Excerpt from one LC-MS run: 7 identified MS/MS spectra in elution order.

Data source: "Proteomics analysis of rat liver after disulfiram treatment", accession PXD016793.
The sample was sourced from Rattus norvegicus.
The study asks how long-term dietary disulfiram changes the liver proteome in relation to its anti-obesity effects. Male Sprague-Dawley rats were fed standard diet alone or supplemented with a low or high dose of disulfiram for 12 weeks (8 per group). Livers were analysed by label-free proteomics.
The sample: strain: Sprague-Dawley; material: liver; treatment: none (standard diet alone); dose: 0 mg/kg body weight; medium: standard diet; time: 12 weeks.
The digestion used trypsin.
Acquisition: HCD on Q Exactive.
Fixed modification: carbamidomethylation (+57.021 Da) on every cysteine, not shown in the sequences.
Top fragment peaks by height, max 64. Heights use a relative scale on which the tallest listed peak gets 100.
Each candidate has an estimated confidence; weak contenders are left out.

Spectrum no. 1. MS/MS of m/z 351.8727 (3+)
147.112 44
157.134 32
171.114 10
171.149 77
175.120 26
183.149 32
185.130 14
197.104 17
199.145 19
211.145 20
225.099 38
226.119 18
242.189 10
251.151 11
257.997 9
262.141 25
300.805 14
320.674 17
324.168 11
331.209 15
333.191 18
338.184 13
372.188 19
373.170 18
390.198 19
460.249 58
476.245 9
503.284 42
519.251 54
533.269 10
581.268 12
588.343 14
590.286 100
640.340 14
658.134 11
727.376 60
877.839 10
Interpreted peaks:
- 147.112: y1 +K
- 262.141: y2 +D
- 390.198: y3 +Q
- 503.284: y4 +L
- 640.340: y5 +H
- 320.674: y5^2
- 727.376: y6 +S
- 372.188: y3-H2O
- 373.170: y3-NH3
- 211.145: b2-NH3
- 324.168: VSH internal
- 338.184: SHL internal
Putative IDs: {"KVVSHLQDK": 0.99}
Calculated monoisotopic mass: 1052.5978 Da
Mass error: -1.5 ppm
Intensity explained: 32%
Bond coverage: 6 of 8
Neutral mass: 1052.596 Da

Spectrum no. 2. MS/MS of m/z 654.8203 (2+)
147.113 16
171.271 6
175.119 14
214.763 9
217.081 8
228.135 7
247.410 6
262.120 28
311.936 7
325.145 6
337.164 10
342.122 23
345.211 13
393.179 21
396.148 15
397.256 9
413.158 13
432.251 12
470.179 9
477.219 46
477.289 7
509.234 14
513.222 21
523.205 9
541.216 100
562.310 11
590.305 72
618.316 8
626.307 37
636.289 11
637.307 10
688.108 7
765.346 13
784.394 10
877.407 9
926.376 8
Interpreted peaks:
- 147.113: y1 +K
- 345.211: y3 +PT
- 432.251: y4 +S
- 618.316: y5 +W
- 217.081: b2 +SE
- 877.407: b7
Putative IDs: {"SEVHTHWSPTK": 0.90}
Calculated monoisotopic mass: 1307.6258 Da
Mass error: +0.2 ppm
Intensity explained: 11%
Bond coverage: 5 of 10
Neutral mass: 1307.626 Da

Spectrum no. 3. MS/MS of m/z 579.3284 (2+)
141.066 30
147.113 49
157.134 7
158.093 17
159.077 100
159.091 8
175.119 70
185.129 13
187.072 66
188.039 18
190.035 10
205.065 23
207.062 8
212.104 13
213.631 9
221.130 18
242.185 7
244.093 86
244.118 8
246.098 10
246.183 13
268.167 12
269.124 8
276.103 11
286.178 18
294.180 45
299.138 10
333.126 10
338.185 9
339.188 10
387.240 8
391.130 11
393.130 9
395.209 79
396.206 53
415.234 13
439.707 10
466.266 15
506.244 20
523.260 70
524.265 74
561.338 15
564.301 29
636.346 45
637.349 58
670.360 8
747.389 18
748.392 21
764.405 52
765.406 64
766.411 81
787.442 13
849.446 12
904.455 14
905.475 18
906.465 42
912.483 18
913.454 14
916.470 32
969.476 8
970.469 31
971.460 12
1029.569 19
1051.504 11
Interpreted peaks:
- 147.113: y1 +K
- 246.183: y2 +V
- 787.442: y7
- 916.470: y8 +E
- 1029.569: y9 +L
- 242.185: b2 +KL
- 670.360: b6
- 912.483: b8 +LE
- 766.411: b7-NH3
Putative IDs: {"KLEANNLEVK": 0.90}
Calculated monoisotopic mass: 1156.6452 Da
Mass error: -2.5 ppm
Intensity explained: 14%
Bond coverage: 6 of 9
Neutral mass: 1156.642 Da

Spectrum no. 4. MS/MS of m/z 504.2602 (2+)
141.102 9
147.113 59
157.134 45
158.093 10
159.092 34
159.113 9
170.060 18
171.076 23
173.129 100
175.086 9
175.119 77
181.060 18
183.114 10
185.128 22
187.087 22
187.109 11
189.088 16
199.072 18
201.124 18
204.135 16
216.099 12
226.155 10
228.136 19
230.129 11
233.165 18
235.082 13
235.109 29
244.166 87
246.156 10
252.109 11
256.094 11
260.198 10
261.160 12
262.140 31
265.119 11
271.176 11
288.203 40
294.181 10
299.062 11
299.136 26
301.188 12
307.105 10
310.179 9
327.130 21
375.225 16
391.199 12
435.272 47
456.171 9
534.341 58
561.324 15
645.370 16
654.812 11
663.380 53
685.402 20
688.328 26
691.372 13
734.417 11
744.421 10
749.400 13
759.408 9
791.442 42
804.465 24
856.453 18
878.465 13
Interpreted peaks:
- 175.119: y1 +R
- 288.203: y2 +L
- 435.272: y3 +F
- 534.341: y4 +V
- 663.380: y5 +E
- 734.417: y6 +A
- 791.442: y7 +G
- 878.465: y8 +S
- 158.093: y1-NH3
- 271.176: y2-NH3
- 645.370: y5-H2O
- 199.072: b2-H2O
- 256.094: b3-H2O
- 327.130: b4-H2O
- 456.171: b5-H2O
- 189.088: a2
- 216.099: SGA internal
Putative IDs: {"ESGAEVFLR": 0.99}
Calculated monoisotopic mass: 1006.5084 Da
Mass error: -2.5 ppm
Intensity explained: 33%
Bond coverage: 8 of 8
Neutral mass: 1006.506 Da

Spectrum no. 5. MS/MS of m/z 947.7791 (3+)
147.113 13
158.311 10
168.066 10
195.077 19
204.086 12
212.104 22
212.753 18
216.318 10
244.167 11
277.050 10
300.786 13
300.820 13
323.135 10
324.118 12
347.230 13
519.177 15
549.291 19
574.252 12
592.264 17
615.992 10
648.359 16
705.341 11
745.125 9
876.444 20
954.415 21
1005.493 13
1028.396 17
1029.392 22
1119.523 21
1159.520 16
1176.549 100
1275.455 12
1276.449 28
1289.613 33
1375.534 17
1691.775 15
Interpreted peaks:
- 147.113: y1 +K
- 347.230: y3 +SI
- 549.291: y5 +SD
- 648.359: y6 +V
- 876.444: y8 +NN
- 1005.493: y9 +E
- 1119.523: y10 +N
- 1176.549: y11 +G
- 1289.613: y12 +I
- 1691.775: y15 +ECL
- 212.104: b2 +NP
- 954.415: b9
- 1159.520: y11-NH3
- 195.077: b2-NH3
- 323.135: b3-H2O
- 324.118: b3-NH3
Putative IDs: {"NPEGQGPHHPVECLIGNENNVSDSIK": 0.90}
Calculated monoisotopic mass: 2840.3148 Da
Mass error: +0.2 ppm
Intensity explained: 57%
Bond coverage: 12 of 25
Neutral mass: 2840.315 Da

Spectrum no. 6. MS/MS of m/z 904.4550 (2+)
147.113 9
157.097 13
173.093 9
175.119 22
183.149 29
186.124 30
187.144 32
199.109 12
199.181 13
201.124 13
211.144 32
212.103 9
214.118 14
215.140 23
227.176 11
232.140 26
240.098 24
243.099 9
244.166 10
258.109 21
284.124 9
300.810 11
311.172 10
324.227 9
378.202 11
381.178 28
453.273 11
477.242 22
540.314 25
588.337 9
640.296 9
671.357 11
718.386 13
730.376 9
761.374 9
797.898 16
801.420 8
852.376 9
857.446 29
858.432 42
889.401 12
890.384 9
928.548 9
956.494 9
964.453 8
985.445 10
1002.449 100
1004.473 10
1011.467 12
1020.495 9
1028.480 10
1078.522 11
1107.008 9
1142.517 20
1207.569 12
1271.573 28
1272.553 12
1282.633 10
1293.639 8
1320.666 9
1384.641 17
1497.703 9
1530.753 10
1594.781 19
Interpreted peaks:
- 175.119: y1 +R
- 477.242: y4 +SQS
- 718.386: y7 +GAL
- 1028.480: y9 +YM[Oxidation]
- 1142.517: y10 +N
- 1271.573: y11 +E
- 1384.641: y12 +L
- 1594.781: y14 +PL
- 797.898: y14^2
- 214.118: b2 +NV
- 311.172: b3 +P
- 801.420: y8-CH4SO
- 1011.467: y9-NH3
- 1078.522: y10-CH4SO
- 1207.569: y11-CH4SO
- 186.124: a2
- 324.227: PLL internal
- 453.273: PLLE internal
- 730.376: PLLENY internal
Putative IDs: {"NVPLLENYM[Oxidation]GALSQSR": 0.99}
Calculated monoisotopic mass: 1806.8934 Da
Mass error: +1.1 ppm
Intensity explained: 28%
Bond coverage: 9 of 15
Neutral mass: 1806.895 Da

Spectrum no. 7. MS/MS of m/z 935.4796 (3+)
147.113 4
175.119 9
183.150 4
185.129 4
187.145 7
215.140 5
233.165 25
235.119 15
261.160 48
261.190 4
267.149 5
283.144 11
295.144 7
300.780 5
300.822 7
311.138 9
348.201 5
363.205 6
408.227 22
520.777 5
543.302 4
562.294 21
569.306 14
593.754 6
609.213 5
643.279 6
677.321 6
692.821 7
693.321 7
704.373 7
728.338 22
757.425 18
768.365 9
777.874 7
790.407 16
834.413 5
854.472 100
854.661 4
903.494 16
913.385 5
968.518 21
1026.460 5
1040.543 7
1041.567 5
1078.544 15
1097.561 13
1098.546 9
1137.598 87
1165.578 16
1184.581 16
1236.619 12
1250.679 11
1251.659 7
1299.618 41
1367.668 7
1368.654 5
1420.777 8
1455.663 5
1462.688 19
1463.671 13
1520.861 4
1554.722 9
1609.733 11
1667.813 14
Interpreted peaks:
- 175.119: y1 +R
- 562.294: y6
- 677.321: y7 +D
- 790.407: y8 +L
- 903.494: y9 +I
- 1040.543: y10 +H
- 520.777: y10^2
- 1137.598: y11 +P
- 569.306: y11^2
- 1250.679: y12 +L
- 1420.777: y14 +AV
- 913.385: b7
- 1026.460: b8 +L
- 593.754: b9^2 +C
- 643.279: b10^2 +V
- 692.821: b11^2 +V
- 1455.663: b12 +A
- 728.338: b12^2
- 1554.722: b13 +V
- 777.874: b13^2
- 1667.813: b14 +L
- 834.413: b14^2
- 1236.619: b22^2
- 348.201: LPH internal
- 693.321: b11^2 iso1
Putative IDs: {"KTCEEHQLCVVAVLPHILDTGATGR": 0.99}
Calculated monoisotopic mass: 2803.4109 Da
Mass error: +2.2 ppm
Intensity explained: 37%
Bond coverage: 15 of 24
Neutral mass: 2803.417 Da
Probable second peptide in the scan: IFFYDSENPPGSEVLR/2 at m/z 935.46, with b2 261.160, b3 408.227, y8 854.472, y9 968.518, y10 1097.561, y11 1184.581, y12 1299.618